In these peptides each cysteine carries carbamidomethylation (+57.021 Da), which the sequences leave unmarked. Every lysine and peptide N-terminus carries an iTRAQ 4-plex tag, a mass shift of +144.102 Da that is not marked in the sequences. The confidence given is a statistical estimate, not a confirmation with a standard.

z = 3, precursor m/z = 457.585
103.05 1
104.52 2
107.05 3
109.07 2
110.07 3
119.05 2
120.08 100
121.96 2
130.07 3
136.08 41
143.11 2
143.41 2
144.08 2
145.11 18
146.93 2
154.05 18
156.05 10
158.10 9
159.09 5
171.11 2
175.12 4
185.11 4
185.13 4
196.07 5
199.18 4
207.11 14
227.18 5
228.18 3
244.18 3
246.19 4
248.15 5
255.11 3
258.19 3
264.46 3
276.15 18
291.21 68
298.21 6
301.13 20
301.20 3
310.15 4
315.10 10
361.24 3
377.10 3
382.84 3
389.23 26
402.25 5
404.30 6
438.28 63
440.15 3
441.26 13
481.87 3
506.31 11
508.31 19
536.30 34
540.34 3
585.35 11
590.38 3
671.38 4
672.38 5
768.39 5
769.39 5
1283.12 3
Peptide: MLFYSFFK
Match confidence: 0.99
Alternatives: none
Calculated mass: 1369.7348 Da | Matched intensity: 64% | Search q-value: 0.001 | Precursor neutral mass: 1369.733 Da
Marked peaks: 120.08 = immonium F | 291.21 = y1 | 438.28 = y2 | 136.08 = immonium Y | 536.30 = b3 | 389.23 = b2 | 508.31 = a3 | 276.15 = b1 | 145.11 = tag ion | 585.35 = y3 | 768.39 = b5-H2O | 248.15 = a1 | 672.38 = y4 | 361.24 = a2

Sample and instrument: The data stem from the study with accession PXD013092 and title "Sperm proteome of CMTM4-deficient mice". The analysed material came from Mus musculus. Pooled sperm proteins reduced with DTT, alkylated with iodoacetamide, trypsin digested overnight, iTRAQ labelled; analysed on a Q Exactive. Experimental condition: material: sperm; itraq mix: Cmtm4 knockout and wild type. The digestion used trypsin. Spectra were acquired on Q Exactive.